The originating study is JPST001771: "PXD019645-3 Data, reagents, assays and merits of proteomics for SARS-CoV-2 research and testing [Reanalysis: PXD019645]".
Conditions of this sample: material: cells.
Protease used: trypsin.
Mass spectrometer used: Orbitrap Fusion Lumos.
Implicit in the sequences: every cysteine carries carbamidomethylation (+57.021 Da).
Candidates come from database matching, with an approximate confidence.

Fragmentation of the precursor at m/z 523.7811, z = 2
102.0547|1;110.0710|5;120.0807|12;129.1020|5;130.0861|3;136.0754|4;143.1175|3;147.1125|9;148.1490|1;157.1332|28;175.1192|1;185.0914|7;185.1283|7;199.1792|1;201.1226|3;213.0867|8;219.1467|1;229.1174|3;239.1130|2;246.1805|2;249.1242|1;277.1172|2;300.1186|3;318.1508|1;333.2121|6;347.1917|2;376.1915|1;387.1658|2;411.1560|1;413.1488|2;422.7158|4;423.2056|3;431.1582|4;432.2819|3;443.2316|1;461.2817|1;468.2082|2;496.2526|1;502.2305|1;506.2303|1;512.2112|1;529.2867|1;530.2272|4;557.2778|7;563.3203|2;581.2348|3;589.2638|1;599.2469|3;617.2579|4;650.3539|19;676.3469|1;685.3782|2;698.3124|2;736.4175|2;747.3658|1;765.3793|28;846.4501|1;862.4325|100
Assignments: 147.1125 -> y1 | 246.1805 -> y2 | 333.2121 -> y3 | 432.2819 -> y4 | 563.3203 -> y5 | 650.3539 -> y6 | 765.3793 -> y7 | 862.4325 -> y8 | 185.1283 -> b2 | 129.1020 -> y1-H2O | 130.0861 -> y1-NH3 | 747.3658 -> y7-H2O | 422.7158 -> y8-H2O^2+ | 423.2056 -> y8-NH3^2+ | 157.1332 -> a2 | 185.0914 -> internal-PD-CO | 213.0867 -> internal-PD | 300.1186 -> internal-PDS | 431.1582 -> internal-PDSM | 530.2272 -> internal-PDSMV | 617.2579 -> internal-PDSMVS
Best candidate: ALPDSMVSVK - 99%
PTMs: none
Theoretical neutral mass: 1045.5478 Da
Error: -0.1 ppm
Explained intensity: 75%
Measured neutral mass: 1045.548 Da